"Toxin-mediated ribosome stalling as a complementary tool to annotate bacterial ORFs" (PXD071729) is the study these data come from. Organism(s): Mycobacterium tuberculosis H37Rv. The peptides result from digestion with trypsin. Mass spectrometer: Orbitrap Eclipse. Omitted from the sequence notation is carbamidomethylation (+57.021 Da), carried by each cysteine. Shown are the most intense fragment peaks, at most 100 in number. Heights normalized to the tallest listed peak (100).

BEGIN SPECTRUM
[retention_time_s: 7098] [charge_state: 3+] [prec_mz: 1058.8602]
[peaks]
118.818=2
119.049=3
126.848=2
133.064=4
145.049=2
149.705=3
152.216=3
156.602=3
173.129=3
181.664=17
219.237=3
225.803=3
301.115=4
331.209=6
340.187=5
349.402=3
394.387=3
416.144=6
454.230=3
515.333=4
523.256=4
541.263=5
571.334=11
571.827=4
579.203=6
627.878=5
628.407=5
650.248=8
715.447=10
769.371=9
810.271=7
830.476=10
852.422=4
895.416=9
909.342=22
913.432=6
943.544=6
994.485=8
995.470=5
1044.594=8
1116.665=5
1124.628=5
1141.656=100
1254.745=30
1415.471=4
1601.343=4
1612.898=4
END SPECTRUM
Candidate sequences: {"DGGADYACVPIENSIDGSVLPTLDSLAIGVR": "99%"}
Chemical formula: C136H220N36O49S
Monoisotopic mass: 3173.5551 Da
Matched intensity: 70%
Bond coverage: 16 of 30
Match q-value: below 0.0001
Source protein: Prephenate dehydratase (pheA, P9WIC3)
Location: 52-82
Assigned peaks: 301.115 b4+; 331.209 y3+; 340.187 internal-PIE; 416.144 b5+; 454.230 internal-PIEN; 515.333 y5+; 541.263 internal-PIENS; 571.334 y11++; 579.203 b6+; 627.878 y12++; 628.407 y6+; 650.248 b7+; 715.447 y7+; 810.271 b8+; 830.476 y8+; 909.342 b9+; 943.544 y9+; 1044.594 y10+; 1124.628 y11-NH3+; 1141.656 y11+; 1254.745 y12+; 1612.898 y16+